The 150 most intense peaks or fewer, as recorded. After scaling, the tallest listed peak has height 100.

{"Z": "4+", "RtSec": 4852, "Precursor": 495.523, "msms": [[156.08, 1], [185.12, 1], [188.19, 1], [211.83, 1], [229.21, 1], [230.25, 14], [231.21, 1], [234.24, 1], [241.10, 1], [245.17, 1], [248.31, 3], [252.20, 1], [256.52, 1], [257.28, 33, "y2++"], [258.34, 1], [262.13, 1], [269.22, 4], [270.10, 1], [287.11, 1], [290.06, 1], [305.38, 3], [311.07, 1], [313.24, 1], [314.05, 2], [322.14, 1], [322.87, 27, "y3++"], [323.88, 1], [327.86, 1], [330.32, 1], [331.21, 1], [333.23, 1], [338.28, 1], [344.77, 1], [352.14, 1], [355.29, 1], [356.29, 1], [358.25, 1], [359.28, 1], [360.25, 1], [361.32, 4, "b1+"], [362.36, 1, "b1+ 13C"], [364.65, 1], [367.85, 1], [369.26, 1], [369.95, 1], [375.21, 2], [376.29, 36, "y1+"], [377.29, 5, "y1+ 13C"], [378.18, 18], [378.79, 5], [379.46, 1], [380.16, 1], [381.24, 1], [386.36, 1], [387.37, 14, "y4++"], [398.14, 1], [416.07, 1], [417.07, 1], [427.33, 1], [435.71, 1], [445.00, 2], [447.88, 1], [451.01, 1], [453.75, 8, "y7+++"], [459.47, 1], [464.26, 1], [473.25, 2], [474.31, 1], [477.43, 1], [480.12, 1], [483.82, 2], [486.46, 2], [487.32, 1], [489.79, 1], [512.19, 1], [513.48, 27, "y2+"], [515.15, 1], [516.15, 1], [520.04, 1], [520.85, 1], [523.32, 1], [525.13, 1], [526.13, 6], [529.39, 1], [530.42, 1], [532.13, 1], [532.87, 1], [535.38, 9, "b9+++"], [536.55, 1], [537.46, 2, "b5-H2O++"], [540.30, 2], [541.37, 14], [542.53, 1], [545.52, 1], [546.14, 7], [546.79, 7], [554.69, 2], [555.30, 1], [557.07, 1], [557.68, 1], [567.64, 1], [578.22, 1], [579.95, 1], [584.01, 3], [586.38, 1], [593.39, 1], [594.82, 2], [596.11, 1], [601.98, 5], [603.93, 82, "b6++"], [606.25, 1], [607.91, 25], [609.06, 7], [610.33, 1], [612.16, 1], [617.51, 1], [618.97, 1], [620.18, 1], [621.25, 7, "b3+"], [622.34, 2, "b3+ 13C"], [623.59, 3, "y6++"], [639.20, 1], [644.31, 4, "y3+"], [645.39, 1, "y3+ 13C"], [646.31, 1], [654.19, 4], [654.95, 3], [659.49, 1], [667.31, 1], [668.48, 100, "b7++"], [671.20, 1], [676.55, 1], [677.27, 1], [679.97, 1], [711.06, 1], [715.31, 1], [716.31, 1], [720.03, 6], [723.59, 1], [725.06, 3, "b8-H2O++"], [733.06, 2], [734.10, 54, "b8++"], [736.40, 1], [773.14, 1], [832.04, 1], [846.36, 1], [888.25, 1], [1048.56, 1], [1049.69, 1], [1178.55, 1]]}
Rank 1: (+229.16)-MMELK(+229.16)DEMHK(+229.16)
Confidence in the match: 99%
Mods: a TMT 6/10/11-plex tag on the N-terminus, a TMT 6/10/11-plex tag on K5 and a TMT 6/10/11-plex tag on K10 | Molecular formula: C77[13C]12H150N17[15N]3O23S3 | Calculated mass: 1978.0658 Da | From protein: Uncharacterized protein (PAPYR_6968, A0ABQ8UDY3) | Protein positions: 94-103 | Neutral mass: 1978.063 Da

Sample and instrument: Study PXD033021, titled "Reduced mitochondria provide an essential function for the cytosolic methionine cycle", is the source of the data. The sample was taken from Paratrimastix pyriformis. The protease here was trypsin. Note that the data were acquired on Orbitrap Fusion with CID fragmentation. Fragment masses are of low resolution, good to about 0.5 m/z.